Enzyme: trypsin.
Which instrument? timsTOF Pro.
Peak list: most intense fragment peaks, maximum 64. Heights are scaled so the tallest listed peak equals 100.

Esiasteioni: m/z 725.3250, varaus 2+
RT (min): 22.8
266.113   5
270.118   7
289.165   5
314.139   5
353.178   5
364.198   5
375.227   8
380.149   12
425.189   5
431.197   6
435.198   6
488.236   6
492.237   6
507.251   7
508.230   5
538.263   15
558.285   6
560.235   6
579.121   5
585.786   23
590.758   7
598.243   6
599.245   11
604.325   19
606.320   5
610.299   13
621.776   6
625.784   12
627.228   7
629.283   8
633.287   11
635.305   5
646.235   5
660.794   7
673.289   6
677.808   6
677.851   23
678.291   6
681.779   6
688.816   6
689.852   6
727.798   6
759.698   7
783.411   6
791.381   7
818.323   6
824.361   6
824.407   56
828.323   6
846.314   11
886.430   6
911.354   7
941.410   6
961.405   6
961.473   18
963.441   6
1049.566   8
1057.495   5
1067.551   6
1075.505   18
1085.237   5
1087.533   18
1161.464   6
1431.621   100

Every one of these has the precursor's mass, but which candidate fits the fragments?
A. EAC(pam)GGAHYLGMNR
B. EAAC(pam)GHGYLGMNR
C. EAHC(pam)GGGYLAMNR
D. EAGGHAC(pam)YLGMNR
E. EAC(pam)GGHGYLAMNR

Option E. Number of matched b and y ions: 6 for A, 3 for B, 6 for C, 3 for D and 9 for E.

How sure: 0.99
Labelled peaks: 289.165 = y2; 538.263 = y10 2+; 604.325 = y5; 660.794 = y12 2+; 818.323 = a8; 824.407 = y7; 828.323 = b8-H2O; 846.314 = b8; 941.410 = b9-H2O; 961.473 = y8; 1075.505 = y10; 1161.464 = b11